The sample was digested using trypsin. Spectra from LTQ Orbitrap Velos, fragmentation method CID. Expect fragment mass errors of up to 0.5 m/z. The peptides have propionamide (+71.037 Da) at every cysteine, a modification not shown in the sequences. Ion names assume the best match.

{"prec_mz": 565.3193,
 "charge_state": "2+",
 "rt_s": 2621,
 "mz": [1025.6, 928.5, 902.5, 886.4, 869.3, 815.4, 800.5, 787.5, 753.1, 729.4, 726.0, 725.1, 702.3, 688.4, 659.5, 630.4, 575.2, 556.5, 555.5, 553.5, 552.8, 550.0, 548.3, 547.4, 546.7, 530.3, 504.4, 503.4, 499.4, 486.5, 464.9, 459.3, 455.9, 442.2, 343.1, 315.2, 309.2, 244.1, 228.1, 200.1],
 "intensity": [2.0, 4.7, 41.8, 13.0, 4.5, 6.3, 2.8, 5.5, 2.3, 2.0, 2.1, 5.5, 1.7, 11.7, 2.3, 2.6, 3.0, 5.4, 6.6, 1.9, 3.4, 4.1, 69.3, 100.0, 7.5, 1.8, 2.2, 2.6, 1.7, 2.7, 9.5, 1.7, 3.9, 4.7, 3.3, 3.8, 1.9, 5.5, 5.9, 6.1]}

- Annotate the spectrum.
  y2+ +PK 244.1; y5+ +M(ox)IA 575.2; y6+ +I 688.4; y7+ +V 787.5; y8+ +D 902.5; b2+ +NI 228.1; b3+ +D 343.1; b4+ +V 442.2; b6+ +IM(ox) 702.3; b7+ +I 815.4; b8+ +A 886.4; a2+ 200.1

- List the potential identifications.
  NIDVIM(ox)IAPK
Match confidence: 99%